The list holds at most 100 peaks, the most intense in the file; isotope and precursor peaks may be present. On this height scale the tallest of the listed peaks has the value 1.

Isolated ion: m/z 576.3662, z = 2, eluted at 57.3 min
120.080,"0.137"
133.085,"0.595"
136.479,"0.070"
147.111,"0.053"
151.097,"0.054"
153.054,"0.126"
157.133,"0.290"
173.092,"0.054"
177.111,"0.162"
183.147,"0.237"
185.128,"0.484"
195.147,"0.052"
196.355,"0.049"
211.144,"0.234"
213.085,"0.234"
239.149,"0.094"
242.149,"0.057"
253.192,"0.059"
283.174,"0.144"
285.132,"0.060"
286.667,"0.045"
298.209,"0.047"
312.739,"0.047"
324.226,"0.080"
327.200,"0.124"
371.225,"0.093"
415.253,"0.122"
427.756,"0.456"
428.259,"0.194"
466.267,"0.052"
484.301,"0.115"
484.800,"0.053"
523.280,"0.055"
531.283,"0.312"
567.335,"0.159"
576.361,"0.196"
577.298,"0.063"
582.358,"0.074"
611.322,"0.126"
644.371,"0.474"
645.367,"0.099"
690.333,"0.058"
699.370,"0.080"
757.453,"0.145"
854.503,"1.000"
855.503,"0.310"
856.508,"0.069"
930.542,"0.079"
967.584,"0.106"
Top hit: ALLPIIGGLER
P(correct): 90%
Calculated mass: 1150.7074 Da | Error: +9.1 ppm | Share of listed intensity explained: 59% | Bonds covered: 5 of 10 | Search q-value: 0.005 | Protein: DUF3453 domain-containing protein (symk-1, O16929) | Location: 892-902 | Species: Caenorhabditis elegans | Residues whose order the peaks leave open: A1-L2, G7-R11
What each peak is:
  157.133 a2
  183.147 int LP-CO
  185.128 b2
  211.144 int LP
  298.209 b3
  324.226 int LLP
  427.756 y8++
  428.259 y8++ 13C
  484.301 y9++
  484.800 y9++ 13C
  531.283 y5
  576.361 p++
  644.371 y6
  757.453 y7
  854.503 y8
  855.503 y8 13C
  856.508 y8 13C2
  967.584 y9

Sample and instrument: organism=Caenorhabditis elegans. Recorded for this sample: material: embryos; treatment: heat stress (26 °C); extract: GFP-Trap immunoprecipitation. Protease for the digest: trypsin. The fragmentation method was HCD, and the measurements were made on Orbitrap Exploris 480.